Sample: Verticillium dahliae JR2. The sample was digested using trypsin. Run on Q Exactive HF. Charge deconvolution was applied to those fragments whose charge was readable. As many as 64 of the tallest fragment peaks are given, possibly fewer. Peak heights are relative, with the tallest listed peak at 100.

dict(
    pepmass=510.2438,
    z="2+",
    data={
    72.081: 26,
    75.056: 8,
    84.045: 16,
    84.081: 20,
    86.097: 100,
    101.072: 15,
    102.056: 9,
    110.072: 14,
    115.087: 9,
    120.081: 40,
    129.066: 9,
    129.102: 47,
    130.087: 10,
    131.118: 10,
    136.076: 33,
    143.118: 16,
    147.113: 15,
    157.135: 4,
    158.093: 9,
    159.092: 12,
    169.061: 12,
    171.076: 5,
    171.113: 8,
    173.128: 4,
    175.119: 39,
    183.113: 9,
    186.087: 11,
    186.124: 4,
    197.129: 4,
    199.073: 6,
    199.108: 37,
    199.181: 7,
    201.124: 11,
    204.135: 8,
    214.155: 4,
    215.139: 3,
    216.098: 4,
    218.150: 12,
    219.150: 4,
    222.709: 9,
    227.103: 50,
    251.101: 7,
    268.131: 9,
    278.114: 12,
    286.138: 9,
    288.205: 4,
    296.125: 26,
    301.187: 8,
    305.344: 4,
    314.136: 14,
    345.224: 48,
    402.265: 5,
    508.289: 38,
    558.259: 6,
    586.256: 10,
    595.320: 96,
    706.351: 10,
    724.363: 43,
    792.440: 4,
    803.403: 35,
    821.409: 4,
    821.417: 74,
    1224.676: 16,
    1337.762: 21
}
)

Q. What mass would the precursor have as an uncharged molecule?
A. The expression (m/z − 1.00728) × 2 evaluates to 1018.473 Da.

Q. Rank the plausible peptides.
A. (-17.03)-QSPESYGLR
P(correct): 0.99

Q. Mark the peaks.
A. y1 +R 175.119; y2 +L 288.205; y3 +G 345.224; y4 +Y 508.289; y5 +S 595.320; y6 +E 724.363; y7 +P 821.417; b2 +(-17.03)-QS 199.073; b3 +P 296.125; y1-NH3 158.093; y6-H2O 706.351; y7-H2O 803.403; b3-H2O 278.114; a1 84.045; a2 171.076; a3 268.131; int(GL-CO) 143.118; int(GL) 171.113; int(PE-CO) 199.108; int(PE) 227.103; int(SY) 251.101; int(SPE) 314.136; imm. L/I 86.097; imm. Q 101.072; imm. E 102.056; imm. Y 136.076

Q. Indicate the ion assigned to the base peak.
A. Peak m/z 86.097 -> imm. L/I: the immonium ion of leucine or isoleucine.